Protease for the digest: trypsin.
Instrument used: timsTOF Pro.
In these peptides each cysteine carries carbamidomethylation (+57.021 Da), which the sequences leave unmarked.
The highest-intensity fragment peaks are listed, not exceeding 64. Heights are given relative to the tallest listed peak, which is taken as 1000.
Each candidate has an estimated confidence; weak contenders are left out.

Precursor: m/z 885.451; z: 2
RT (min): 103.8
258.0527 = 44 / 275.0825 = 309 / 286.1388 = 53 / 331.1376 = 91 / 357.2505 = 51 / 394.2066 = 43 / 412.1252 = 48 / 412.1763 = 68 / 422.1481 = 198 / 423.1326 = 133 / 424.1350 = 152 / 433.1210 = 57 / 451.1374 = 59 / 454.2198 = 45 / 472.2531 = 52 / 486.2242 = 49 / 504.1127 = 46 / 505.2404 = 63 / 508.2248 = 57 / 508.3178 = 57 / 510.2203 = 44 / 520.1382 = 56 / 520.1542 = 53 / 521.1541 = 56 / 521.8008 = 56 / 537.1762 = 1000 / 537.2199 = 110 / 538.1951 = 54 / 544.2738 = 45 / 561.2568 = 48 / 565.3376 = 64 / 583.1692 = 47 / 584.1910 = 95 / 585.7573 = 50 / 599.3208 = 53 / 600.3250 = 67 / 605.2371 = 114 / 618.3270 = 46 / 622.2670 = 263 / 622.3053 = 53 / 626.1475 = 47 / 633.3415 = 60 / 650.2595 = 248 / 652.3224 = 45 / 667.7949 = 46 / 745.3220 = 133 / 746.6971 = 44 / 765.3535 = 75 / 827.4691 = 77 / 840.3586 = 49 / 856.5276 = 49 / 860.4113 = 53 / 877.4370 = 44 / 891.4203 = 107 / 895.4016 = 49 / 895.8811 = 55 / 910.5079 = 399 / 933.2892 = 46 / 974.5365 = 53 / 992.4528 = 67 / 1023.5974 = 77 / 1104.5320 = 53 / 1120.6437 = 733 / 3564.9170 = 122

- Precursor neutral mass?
  Applying (m/z − 1.00728) × 2 yields 1768.887 Da.

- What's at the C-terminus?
  K, lysine.

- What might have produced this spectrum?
  NCFDIPIPTFGTLFK
How sure: confident, 99%
Other contenders: none in contention

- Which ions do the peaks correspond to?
  b2-NH3 at 258.0527, b2 at 275.0825, b3 at 422.1481, internal CFD at 423.1326, y4 at 508.3178, b4-NH3 at 520.1542, b4 at 537.1762, y5 at 565.3376, a5 at 622.2670, b5 at 650.2595, b7 at 860.4113, y8 at 910.5079, y9 at 1023.5974, y10 at 1120.6437

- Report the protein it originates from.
  Endoplasmic reticulum transmembrane helix translocase (cta4, O14072), residues 180 to 194.

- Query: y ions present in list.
  y4, y5, y8, y9 and y10.

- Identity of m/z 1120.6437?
  The signal at m/z 1120.6437 corresponds to y10, namely the last 10 residues (PIPTFGTLFK), charge 1+.

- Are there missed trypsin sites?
  None present.